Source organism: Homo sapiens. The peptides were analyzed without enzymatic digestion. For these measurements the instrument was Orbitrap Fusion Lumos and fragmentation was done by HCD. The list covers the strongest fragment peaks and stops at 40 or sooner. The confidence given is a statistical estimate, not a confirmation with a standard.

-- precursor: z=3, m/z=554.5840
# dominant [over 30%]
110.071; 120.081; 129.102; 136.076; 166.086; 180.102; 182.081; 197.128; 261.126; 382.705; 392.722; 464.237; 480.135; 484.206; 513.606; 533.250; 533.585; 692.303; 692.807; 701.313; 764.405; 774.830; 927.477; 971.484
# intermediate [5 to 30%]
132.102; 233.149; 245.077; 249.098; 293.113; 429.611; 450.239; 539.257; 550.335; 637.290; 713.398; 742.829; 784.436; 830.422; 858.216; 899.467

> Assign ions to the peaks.
mz,ion
166.086,y1 +F
550.335,y4 +KKQ
713.398,y5 +Y
784.436,y6 +A
392.722,y6(2+)
899.467,y7 +D
450.239,y7(2+)
701.313,y11(2+)
774.830,y12(2+) +M(+15.99)
261.126,b2 +LM(+15.99)
692.303,y11-18(2+)
742.829,y12-64(2+)
197.128,b2-64
533.250,parent-64(3+)
120.081,immonium F
136.076,immonium Y
533.585,parent-64(3+) M+1
692.807,y11-18(2+) M+1

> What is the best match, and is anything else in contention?
LM(+15.99)EEDEDAYKKQF [0.99]

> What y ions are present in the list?
y1, y4, y5, y6, y7, y11 and y12.

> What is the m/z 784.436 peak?
The peak at m/z 784.436 comes from y6, that is, the last 6 residues (AYKKQF), charge 1+.